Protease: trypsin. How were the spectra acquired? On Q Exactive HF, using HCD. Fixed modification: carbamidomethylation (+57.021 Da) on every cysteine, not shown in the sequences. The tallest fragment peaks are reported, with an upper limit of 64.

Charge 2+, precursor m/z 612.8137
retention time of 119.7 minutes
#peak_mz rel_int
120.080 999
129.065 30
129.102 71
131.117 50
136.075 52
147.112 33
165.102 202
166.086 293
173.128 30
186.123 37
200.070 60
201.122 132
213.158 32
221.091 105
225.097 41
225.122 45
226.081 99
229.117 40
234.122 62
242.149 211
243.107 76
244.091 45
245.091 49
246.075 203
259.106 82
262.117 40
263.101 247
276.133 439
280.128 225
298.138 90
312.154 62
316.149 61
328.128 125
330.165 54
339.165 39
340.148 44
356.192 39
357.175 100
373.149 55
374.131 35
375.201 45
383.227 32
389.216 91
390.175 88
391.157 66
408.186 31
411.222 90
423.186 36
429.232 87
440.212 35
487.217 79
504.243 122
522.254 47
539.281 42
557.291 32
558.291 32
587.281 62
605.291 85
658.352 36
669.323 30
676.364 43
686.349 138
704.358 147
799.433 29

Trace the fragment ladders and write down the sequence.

The precursor m/z of 612.8137 at charge 2+ translates to a neutral mass of 1223.613 Da.

y ions in order from the C-terminus, measured from water plus a proton (19.018):
y1 166.086: +147.068 = F
y2 280.128: +114.042 = N
y3 408.186: +128.058 = Q
The last y ion falls 816.43 short of MH+, which corresponds to a gap, left open

Series: b; read from: N-terminus; start: a proton (1.007):
b2 276.133: +275.126 = a mass that would fit F + Q, or K + M(+15.99)
b3 389.216: +113.083 = L/I
b4 504.243: +115.027 = D
b5 605.291: +101.048 = T
b6 704.358: +99.067 = V

Given the precursor mass, the b ion at 704.358 and the y ion at 408.186 break bonds that are 113.08 apart: L/I

What the steps support is <275.126>LDTVLQNF; they leave the rest open. Each L may be isoleucine.

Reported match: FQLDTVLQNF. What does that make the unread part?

FQ accounts for the 275.126 gap (calc. 275.127).
Calculated mass 1223.619 Da; observed 1223.613 Da.

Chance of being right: 99%
Peak labels:
166.086: y1
280.128: y2
408.186: y3
276.133: b2
389.216: b3
504.243: b4
605.291: b5
704.358: b6
262.117: y2-H2O
263.101: y2-NH3
390.175: y3-H2O
391.157: y3-NH3
259.106: b2-NH3
487.217: b4-NH3
587.281: b5-H2O
686.349: b6-H2O
799.433: b7-H2O
676.364: a6
173.128: internal TV-CO
201.122: internal TV
213.158: internal VL
229.117: internal LD
242.149: internal QL
243.107: internal QN
298.138: internal DTV-H2O
312.154: internal LDT-H2O
316.149: internal DTV
330.165: internal LDT
356.192: internal LQN
357.175: internal QLD
429.232: internal LDTV
120.080: Imm-F